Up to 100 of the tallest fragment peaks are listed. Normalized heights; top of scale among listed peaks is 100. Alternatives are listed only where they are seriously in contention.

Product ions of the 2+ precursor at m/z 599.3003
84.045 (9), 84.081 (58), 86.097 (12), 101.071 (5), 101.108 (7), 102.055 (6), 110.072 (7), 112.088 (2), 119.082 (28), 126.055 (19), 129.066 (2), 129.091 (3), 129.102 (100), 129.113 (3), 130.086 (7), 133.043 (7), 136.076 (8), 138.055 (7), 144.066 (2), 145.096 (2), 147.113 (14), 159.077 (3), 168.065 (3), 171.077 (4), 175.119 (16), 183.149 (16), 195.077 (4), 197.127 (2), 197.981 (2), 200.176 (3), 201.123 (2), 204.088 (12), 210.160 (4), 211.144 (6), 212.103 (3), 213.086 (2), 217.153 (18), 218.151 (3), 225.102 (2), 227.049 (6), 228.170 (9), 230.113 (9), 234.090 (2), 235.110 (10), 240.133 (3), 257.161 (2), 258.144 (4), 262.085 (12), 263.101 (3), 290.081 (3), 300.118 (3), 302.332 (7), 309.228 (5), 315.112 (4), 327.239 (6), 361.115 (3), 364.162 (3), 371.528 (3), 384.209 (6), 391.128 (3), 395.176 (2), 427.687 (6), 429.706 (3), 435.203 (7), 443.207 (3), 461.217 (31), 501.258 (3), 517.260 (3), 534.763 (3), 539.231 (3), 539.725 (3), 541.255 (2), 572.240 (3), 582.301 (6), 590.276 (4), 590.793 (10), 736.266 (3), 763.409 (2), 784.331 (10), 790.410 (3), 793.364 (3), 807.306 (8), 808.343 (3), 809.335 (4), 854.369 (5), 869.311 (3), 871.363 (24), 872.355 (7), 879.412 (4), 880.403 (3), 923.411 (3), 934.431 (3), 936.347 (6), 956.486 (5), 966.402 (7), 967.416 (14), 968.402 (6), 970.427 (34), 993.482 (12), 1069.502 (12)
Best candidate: KVVSGEYC[Carbamidomethyl]QK (confident)
Modifications: carbamidomethylation on C8 | Chemical formula: C51H84N14O17S | Theoretical neutral mass: 1196.5860 Da | Matched intensity: 46% | Cleavages seen: 7 of 9 | Observed mass: 1196.586 Da | Order not fixed by the main ion series: E6-Y7, C8-Q9
Peak identities: y1-H2O 129.102, imm K-NH3 84.081, y8 970.427, y7 871.363, y1 147.113, y9 1069.502, y6 784.331, prec-NH3(2+) 590.793, imm E-H2O 84.045, b2 228.170, imm Y 136.076, y3 435.203, a1 101.108, y1-NH3 130.086, imm C(cam) 133.043, b2-NH3 211.144, imm E 102.055, b3 327.239, b3-H2O 309.228, imm Q 101.071, y2-NH3 258.144, b2-H2O 210.160, y5(2+) 364.162, a2 200.176, b7 763.409, y2-H2O 257.161

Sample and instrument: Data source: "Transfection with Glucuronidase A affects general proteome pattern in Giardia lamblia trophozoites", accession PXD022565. In terms of species, the sample is from Giardia duodenalis assemblage B. Experimental condition: strain: WBC6; material: trophozoites; genotype: wild type (untransfected); medium: modified TYI-S-33. For digestion, trypsin was used. The instrument was Q Exactive HF, and the fragmentation method was HCD.